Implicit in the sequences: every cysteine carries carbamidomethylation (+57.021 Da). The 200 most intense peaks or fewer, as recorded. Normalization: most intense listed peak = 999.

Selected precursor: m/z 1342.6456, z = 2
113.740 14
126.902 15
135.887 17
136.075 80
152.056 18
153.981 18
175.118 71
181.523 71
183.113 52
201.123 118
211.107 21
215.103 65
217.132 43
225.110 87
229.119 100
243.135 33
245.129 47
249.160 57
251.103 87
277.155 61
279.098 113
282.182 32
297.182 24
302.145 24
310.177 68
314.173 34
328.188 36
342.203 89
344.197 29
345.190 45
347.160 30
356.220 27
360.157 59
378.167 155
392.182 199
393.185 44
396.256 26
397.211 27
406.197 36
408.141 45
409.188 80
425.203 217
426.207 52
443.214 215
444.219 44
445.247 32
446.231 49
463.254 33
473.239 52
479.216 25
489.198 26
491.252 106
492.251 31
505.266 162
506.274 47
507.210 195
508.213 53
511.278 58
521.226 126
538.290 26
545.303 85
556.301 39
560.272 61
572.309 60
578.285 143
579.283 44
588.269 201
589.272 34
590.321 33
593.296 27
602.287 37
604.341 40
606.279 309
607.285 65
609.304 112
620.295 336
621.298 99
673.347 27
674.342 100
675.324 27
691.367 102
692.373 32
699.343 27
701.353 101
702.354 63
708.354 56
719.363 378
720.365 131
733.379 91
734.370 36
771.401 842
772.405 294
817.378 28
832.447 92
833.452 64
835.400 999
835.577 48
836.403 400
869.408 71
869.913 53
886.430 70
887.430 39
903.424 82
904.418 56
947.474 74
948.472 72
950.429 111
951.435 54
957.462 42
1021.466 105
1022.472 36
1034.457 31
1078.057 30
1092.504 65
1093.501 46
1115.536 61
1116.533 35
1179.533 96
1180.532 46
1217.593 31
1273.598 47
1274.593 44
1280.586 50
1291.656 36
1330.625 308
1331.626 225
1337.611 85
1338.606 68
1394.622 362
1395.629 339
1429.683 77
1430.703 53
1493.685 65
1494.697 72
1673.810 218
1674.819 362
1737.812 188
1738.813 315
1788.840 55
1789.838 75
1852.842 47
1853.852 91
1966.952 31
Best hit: EVVDYLIDPFVGGTSAADPESLSM(+15.99)R (99%)
Mods: oxidation on M24; Calculated mass: 2683.2687 Da; Backbone bonds with an ion: 19 of 24; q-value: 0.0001; Protein's organism: Pisum sativum; Neutral mass: 2683.277 Da; Residues whose order the peaks leave open: E1-V2, P9-F10, P19-E20, S21-L22, S23-M24
Interpreted peaks:
m/z 136.075: imm. Y
m/z 175.118: y1
m/z 201.123: a2
m/z 211.107: b2-H2O
m/z 215.103: internal-VD
m/z 217.132: internal-PF-CO
m/z 229.119: b2
m/z 245.129: internal-PF
m/z 249.160: internal-YL-CO
m/z 251.103: internal-DY-CO
m/z 277.155: internal-YL
m/z 279.098: internal-DY
m/z 310.177: b3-H2O
m/z 314.173: internal-VVD
m/z 328.188: b3
m/z 342.203: internal-LID
m/z 344.197: internal-PFV
m/z 345.190: y3-CH4SO
m/z 360.157: internal-DPF
m/z 378.167: internal-VDY
m/z 392.182: internal-DYL
m/z 393.185: internal-DYL isotope
m/z 409.188: y3
m/z 425.203: b4-H2O
m/z 426.207: b4-H2O isotope
m/z 443.214: b4
m/z 444.219: b4 isotope
m/z 473.239: internal-IDPF
m/z 491.252: internal-VDYL
m/z 492.251: internal-VDYL isotope
m/z 505.266: internal-DYLI
m/z 506.274: internal-DYLI isotope
m/z 545.303: y5-CH4SO
m/z 578.285: a5
m/z 579.283: a5 isotope
m/z 588.269: b5-H2O
m/z 589.272: b5-H2O isotope
m/z 606.279: b5
m/z 607.285: b5 isotope
m/z 609.304: y5
m/z 691.367: a6
m/z 692.373: a6 isotope
m/z 701.353: b6-H2O
m/z 702.354: b6-H2O isotope
m/z 719.363: b6
m/z 720.365: b6 isotope
m/z 771.401: y7-CH4SO
m/z 772.405: y7-CH4SO isotope
m/z 832.447: b7
m/z 833.452: b7 isotope
m/z 835.400: y7
m/z 836.403: y7 isotope
m/z 869.408: y17^2+
m/z 869.913: y17^2+ isotope
m/z 886.430: y8-CH4SO
m/z 887.430: y8-CH4SO isotope
m/z 947.474: b8
m/z 948.472: b8 isotope
m/z 950.429: y8
m/z 951.435: y8 isotope
m/z 957.462: y9-CH4SO
m/z 1021.466: y9
m/z 1022.472: y9 isotope
m/z 1092.504: y10
m/z 1093.501: y10 isotope
m/z 1115.536: y11-CH4SO
m/z 1116.533: y11-CH4SO isotope
m/z 1179.533: y11
m/z 1180.532: y11 isotope
m/z 1273.598: y13-CH4SO
m/z 1274.593: y13-CH4SO isotope
m/z 1280.586: y12
m/z 1330.625: y14-CH4SO
m/z 1331.626: y14-CH4SO isotope
m/z 1337.611: y13
m/z 1338.606: y13 isotope
m/z 1394.622: y14
m/z 1395.629: y14 isotope
m/z 1493.685: y15
m/z 1494.697: y15 isotope
m/z 1673.810: y17-CH4SO
m/z 1674.819: y17-CH4SO isotope
m/z 1737.812: y17
m/z 1738.813: y17 isotope
m/z 1788.840: y18-CH4SO
m/z 1789.838: y18-CH4SO isotope
m/z 1852.842: y18
m/z 1853.852: y18 isotope

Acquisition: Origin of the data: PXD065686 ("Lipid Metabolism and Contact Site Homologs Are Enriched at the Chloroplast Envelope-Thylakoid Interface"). The biological source of the sample is Lathyrus oleraceus. Sample details: material: chloroplast membrane fraction; extract: sucrose gradient membrane fraction, in-gel tryptic digest. The peptides result from digestion with trypsin. Spectra were acquired on Orbitrap Eclipse.